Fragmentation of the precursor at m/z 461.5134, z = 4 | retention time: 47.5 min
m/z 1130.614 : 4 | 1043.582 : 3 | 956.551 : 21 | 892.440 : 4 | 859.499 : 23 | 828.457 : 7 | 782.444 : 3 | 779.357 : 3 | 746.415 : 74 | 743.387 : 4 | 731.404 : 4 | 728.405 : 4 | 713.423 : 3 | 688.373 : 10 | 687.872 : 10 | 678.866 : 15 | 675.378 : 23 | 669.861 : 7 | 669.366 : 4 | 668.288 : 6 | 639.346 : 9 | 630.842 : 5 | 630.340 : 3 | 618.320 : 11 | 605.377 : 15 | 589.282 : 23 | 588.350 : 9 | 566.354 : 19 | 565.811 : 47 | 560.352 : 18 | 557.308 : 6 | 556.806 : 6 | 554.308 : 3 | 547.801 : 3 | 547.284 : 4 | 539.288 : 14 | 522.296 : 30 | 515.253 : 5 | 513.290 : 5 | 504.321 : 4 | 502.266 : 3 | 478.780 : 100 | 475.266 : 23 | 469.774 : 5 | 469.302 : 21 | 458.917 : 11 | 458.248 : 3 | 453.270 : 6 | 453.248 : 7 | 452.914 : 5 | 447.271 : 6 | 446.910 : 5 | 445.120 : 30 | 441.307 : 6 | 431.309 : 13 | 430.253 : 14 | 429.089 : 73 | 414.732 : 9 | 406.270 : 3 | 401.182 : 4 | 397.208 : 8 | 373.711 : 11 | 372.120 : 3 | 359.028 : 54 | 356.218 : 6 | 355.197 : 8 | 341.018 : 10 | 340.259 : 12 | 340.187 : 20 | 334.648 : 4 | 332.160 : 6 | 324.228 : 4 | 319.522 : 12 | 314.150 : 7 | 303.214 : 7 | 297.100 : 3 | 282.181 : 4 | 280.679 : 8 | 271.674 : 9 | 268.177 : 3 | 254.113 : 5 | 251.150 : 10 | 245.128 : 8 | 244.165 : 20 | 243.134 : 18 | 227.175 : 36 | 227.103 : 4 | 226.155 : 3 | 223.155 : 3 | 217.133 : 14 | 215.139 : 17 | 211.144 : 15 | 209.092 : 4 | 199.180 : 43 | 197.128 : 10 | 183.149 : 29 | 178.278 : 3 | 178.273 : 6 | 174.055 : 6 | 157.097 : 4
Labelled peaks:
| m/z | ion |
|---|---|
| 303.214 | y2+ +RK |
| 431.309 | y3+ +K |
| 560.352 | y4+ +E |
| 280.679 | y4++ |
| 675.378 | y5+ +D |
| 746.415 | y6+ +A |
| 373.711 | y6++ |
| 859.499 | y7+ +I |
| 430.253 | y7++ |
| 956.551 | y8+ +P |
| 478.780 | y8++ |
| 319.522 | y8+++ |
| 1043.582 | y9+ +S |
| 522.296 | y9++ |
| 1130.614 | y10+ +S |
| 565.811 | y10++ |
| 639.346 | y11++ +F |
| 687.872 | y12++ +P |
| 458.917 | y12+++ |
| 227.175 | b2+ +LL |
| 340.259 | b3+ +L |
| 469.302 | b4+ +E |
| 566.354 | b5+ +P |
| 713.423 | b6+ +F |
| 271.674 | y4-H2O++ |
| 728.405 | y6-H2O+ |
| 469.774 | y8-H2O++ |
| 513.290 | y9-H2O++ |
| 556.806 | y10-H2O++ |
| 630.340 | y11-H2O++ |
| 678.866 | y12-H2O++ |
| 743.387 | y13-H2O++ |
| 782.444 | b7-H2O+ |
| 199.180 | a2+ |
| 441.307 | a4+ |
| 183.149 | internal PI-CO |
| 209.092 | internal EP-H2O |
| 211.144 | internal PI |
| 215.139 | internal LE-CO |
| 217.133 | internal PF-CO |
| 227.103 | internal EP |
| 243.134 | internal LE |
| 245.128 | internal PF |
| 282.181 | internal PIA |
| 314.150 | internal PFS-H2O |
| 332.160 | internal PFS |
| 340.187 | internal LEP |
| 356.218 | internal LLE |
| 397.208 | internal PIAD |
| 453.270 | internal LLEP |
| 557.308 | y10-H2O++ iso1 |
| 688.373 | y12++ iso1 |
Matches: {"LLLEPFSSPIADEKRK": "99%"}
Molecular formula: C84H139N21O25
Calculated mass: 1842.0251 Da
Error: -0.3 ppm
Share of listed intensity explained: 64%
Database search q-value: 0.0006
Protein's organism: Saccharomyces cerevisiae
Neutral mass: 1842.024 Da
Order not shown by the fragments: R15-K16

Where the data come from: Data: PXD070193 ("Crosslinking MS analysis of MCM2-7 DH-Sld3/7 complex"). Derived from Saccharomyces cerevisiae. Recorded for this sample: run type: fraction series; material: purified MCM2-7 double hexamer-Sld3/Sld7 protein complex; treatment: BS3 crosslinking; dose: 5 mM BS3; extract: tryptic peptides, size exclusion enriched crosslinked peptides; fraction: SEC fraction 9. The digest was prepared with trypsin. Analysis was carried out on Orbitrap Fusion Lumos.